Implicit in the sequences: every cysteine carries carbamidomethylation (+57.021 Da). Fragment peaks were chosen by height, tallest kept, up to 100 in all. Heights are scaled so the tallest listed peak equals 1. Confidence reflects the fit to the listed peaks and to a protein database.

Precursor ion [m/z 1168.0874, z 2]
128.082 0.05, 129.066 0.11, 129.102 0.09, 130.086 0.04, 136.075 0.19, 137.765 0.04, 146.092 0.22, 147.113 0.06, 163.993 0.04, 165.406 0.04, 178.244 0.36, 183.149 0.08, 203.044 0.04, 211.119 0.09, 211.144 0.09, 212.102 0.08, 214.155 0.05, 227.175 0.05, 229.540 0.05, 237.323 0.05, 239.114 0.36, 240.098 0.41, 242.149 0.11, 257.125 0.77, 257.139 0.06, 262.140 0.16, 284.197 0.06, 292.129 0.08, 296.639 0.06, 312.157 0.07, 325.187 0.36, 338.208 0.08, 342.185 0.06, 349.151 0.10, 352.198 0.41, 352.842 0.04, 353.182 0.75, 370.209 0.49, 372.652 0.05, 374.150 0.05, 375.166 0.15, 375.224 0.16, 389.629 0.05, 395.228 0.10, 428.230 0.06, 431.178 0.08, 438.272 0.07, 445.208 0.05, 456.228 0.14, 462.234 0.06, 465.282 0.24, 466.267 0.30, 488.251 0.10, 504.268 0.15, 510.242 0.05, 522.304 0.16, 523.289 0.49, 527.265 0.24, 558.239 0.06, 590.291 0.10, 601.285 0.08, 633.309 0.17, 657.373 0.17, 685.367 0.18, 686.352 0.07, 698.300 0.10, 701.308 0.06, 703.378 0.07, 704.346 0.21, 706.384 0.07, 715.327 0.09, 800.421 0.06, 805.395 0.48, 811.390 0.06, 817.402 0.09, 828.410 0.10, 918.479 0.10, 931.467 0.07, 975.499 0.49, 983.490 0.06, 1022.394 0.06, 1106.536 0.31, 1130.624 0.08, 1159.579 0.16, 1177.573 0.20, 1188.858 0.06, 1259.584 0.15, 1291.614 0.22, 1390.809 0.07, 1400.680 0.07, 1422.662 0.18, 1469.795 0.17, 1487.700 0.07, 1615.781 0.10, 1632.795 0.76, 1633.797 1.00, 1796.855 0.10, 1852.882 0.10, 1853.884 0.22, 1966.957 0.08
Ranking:
1. QQILGYPLMNAMGITAEEIDK 99%
Calculated monoisotopic mass: 2334.1600 Da
Mass error: +0.1 ppm
Share of listed intensity explained: 71%
Cleavages seen: 17 of 20
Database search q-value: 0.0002
Observed mass: 2334.160 Da
Peaks accounted for:
| m/z | ion |
|---|---|
| 129.102 | y(1)-H2O |
| 130.086 | y(1)-NH3 |
| 136.075 | imm Y |
| 147.113 | y(1) |
| 183.149 | int(PL-CO) |
| 211.144 | int(PL) |
| 214.155 | int(QI-CO) |
| 227.175 | int(IL) |
| 239.114 | b(2)-H2O |
| 240.098 | b(2)-NH3 |
| 242.149 | int(QI) |
| 257.125 | b(2) |
| 262.140 | y(2) |
| 284.197 | int(ILG) |
| 342.185 | int(PLM) |
| 352.198 | b(3)-H2O |
| 353.182 | b(3)-NH3 |
| 370.209 | b(3) |
| 374.150 | int(NAMG) |
| 375.224 | y(3) |
| 431.178 | int(TAEE) |
| 456.228 | int(PLMN) |
| 465.282 | b(4)-H2O |
| 466.267 | b(4)-NH3 |
| 504.268 | y(4) |
| 522.304 | b(5)-H2O |
| 523.289 | b(5)-NH3 |
| 527.265 | int(PLMNA) |
| 633.309 | y(5) |
| 685.367 | b(6)-H2O |
| 686.352 | b(6)-NH3 |
| 703.378 | b(6) |
| 704.346 | y(6) |
| 805.395 | y(7) |
| 918.479 | y(8) |
| 975.499 | y(9) |
| 983.490 | y(18)++ |
| 1106.536 | y(10) |
| 1159.579 | parent-NH3++ |
| 1177.573 | y(11) |
| 1291.614 | y(12) |
| 1400.680 | b(13)-NH3 |
| 1422.662 | y(13) |
| 1615.781 | y(15)-NH3 |
| 1632.795 | y(15) |
| 1633.797 | y(15) 13C |
| 1852.882 | y(17) |
| 1853.884 | y(17) 13C |

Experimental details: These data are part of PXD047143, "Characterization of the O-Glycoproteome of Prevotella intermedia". Material from Prevotella intermedia ATCC 25611 = DSM 20706 was analysed. Sample details: strain: ATCC 25611. Protease used: trypsin. MS/MS on Orbitrap Fusion Lumos, fragmentation by HCD.